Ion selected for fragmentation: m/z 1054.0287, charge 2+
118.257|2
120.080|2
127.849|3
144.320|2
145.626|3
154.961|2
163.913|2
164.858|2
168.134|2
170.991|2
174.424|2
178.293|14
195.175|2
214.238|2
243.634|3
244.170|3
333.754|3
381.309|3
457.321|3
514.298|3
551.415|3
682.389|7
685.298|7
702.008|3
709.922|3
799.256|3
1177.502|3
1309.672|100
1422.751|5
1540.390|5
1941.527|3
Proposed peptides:
1. EFFNFLPLSSQDPAPIRE	possible, 60%
2. another sequence or form	possible, 40%
What each peak is: 120.080 -> imm(F); 514.298 -> y4+; 682.389 -> y6+; 685.298 -> b5+; 1309.672 -> y12+; 1422.751 -> y13+

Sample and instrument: Source organism: Mus musculus. The study identifies proteins interacting with the coinhibitory receptor PD-1 in primary mouse CD4+ effector T cells by affinity purification of endogenously Twin-Strep-tagged PD-1 followed by mass spectrometry. Cells from PD-1-OST knock-in mice and from wild-type control mice were left unstimulated or treated with pervanadate for 2, 5 or 15 min, in three independent biological replicates. Conditions of this sample: material: CD4+ effector T cells; extract: Strep-Tactin affinity purification of PD-1 complexes. Digestion: trypsin. Recorded on Orbitrap Fusion Lumos. These are deconvoluted peaks, so an ion of higher charge, the precursor included, can appear at its 1+ m/z.